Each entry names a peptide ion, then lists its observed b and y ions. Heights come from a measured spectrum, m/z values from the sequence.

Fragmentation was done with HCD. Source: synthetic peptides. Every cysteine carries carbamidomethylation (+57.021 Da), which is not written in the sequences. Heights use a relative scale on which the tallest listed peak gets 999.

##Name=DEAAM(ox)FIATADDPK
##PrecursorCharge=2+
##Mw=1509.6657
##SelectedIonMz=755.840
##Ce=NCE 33
Peak m/z | rel_int | Ion
147.113 | 58 | y1
244.166 | 999 | y2
245.077 | 643 | b2
316.114 | 502 | b3
359.193 | 67 | y3
387.151 | 225 | b4
534.186 | 84 | b5
545.257 | 106 | y5
562.768 | 11 | y10++
646.304 | 179 | y6
681.255 | 40 | b6
717.341 | 395 | y7
794.339 | 9 | b7
830.425 | 206 | y8
865.376 | 4 | b8
977.494 | 248 | y9
1124.529 | 65 | y10
1195.566 | 32 | y11
1266.604 | 15 | y12
$$$$

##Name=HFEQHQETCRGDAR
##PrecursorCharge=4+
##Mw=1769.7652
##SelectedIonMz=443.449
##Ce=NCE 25
Peak m/z | rel_int | Ion
175.119 | 187 | y1
246.156 | 500 | y2
285.135 | 158 | b2
340.151 | 202 | b5++
364.833 | 88 | y9+++
404.180 | 301 | b6++
410.520 | 241 | y10+++
414.177 | 143 | b3
418.196 | 243 | y7++
418.204 | 243 | y4
453.206 | 150 | y11+++
468.702 | 68 | b7++
482.717 | 698 | y8++
496.220 | 145 | y12+++
509.213 | 208 | b12+++
542.236 | 306 | b4
545.243 | 961 | y13+++
546.746 | 999 | y9++
615.276 | 169 | y10++
679.295 | 180 | b5
679.305 | 180 | y11++
$$$$

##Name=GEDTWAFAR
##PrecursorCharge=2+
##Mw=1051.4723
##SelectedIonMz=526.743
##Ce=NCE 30
Peak m/z | rel_int | Ion
175.119 | 287 | y1
187.071 | 757 | b2
246.156 | 190 | y2
302.098 | 211 | b3
325.674 | 56 | y5++
393.224 | 377 | y3
403.146 | 228 | b4
464.262 | 999 | y4
650.341 | 784 | y5
751.389 | 330 | y6
866.416 | 667 | y7
$$$$